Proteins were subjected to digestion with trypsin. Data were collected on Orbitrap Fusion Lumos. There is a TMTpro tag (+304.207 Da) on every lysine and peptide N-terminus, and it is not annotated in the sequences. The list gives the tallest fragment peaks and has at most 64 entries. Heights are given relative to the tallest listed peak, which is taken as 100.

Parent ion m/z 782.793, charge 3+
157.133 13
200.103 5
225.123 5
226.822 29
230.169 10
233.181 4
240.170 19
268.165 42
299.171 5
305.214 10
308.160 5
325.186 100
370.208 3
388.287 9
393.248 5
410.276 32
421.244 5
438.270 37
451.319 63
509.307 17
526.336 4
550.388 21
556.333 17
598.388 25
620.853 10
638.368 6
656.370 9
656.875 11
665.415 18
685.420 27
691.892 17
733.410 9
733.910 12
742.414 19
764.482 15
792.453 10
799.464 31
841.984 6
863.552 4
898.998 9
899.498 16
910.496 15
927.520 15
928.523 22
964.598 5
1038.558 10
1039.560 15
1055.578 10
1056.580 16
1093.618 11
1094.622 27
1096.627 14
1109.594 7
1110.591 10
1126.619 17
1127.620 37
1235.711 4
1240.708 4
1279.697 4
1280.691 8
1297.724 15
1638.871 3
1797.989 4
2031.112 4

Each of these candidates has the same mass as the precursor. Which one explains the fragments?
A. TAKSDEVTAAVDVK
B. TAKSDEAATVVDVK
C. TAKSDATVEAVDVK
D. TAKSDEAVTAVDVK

It is B, TAKSDEAATVVDVK. Matched b and y ions per candidate: 9 for A, 14 for B, 7 for C and 10 for D.

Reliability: 0.99
Peak identities: 305.214 cleaved tag, 451.319 y1, 550.388 y2, 556.333 b5++, 620.853 b6++, 656.370 b7++, 656.875 b7++ iso1, 665.415 y3, 691.892 b8++, 733.410 b9-H2O++, 733.910 b9-H2O++ iso1, 742.414 b9++, 764.482 y4, 863.552 y5, 898.998 b12++, 899.498 b12++ iso1, 964.598 y6, 1094.622 b5-NH3, 1235.711 y9, 1240.708 b6